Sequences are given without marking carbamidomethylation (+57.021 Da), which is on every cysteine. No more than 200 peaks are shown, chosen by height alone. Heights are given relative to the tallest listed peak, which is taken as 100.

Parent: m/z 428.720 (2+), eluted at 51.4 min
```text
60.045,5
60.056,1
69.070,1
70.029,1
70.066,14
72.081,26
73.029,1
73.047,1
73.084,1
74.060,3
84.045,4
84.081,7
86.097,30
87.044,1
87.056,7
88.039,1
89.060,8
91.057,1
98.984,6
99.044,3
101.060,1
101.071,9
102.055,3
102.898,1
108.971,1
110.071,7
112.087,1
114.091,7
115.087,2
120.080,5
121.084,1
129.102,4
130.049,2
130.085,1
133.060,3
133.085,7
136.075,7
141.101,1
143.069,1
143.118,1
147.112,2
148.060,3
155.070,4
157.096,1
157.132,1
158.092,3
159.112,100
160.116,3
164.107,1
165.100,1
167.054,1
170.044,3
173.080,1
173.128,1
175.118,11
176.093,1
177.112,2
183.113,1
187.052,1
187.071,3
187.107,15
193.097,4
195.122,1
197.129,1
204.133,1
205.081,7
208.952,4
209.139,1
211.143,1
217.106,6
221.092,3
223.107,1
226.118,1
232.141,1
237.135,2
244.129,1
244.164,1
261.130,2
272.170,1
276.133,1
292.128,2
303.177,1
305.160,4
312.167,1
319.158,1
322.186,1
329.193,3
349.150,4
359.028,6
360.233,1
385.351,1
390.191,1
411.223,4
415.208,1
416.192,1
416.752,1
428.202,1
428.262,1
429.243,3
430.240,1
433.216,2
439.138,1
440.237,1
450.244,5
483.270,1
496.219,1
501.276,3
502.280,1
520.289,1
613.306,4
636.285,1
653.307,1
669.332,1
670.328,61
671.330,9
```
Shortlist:
1) SVGYQFR [0.99]
Modifications: none | Theoretical neutral mass: 855.4239 Da | Backbone bonds with an ion: 5 of 6 | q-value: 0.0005 | Source protein: Unconventional myosin-Vb (Myo5b, P21271) | Protein positions: 632-638 | Protein's organism: Mus musculus | Neutral mass: 855.425 Da | Residues the ladder does not order: S1-V2
Peak annotations: a1 60.045, V immonium 72.081, V immonium isotope 73.084, Q-NH3 immonium 84.045, Q immonium 101.071, R-NH3 immonium 112.087, F immonium 120.080, F immonium isotope 121.084, internal VG-CO 129.102, Y immonium 136.075, internal VG 157.096, y1-NH3 158.092, a2 159.112, a2 isotope 160.116, y1 175.118, b2 187.107, internal GY-CO 193.097, internal GY 221.092, b3-H2O 226.118, b3 244.129, internal QF 276.133, internal YQ 292.128, y2-NH3 305.160, y2 322.186, internal GYQ 349.150, y3-NH3 433.216, y3 450.244, internal GYQF 496.219, y4 613.306, y5-NH3 653.307, y5 670.328, y5 isotope 671.330

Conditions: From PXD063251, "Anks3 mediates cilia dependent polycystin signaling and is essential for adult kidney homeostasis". The sample is from Mus musculus. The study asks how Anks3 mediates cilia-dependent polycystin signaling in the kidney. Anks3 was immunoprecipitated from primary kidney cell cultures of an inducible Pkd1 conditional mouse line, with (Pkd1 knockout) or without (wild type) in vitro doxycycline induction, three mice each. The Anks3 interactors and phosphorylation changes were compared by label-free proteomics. Experimental condition: strain: Pkd1 flox/flox; Pax8rtTA; TetOCre; material: primary kidney cell culture; extract: anti-Anks3 immunoprecipitate, 75 kDa gel band. The proteins had been digested by trypsin. Mass spectrometer: Q Exactive Plus.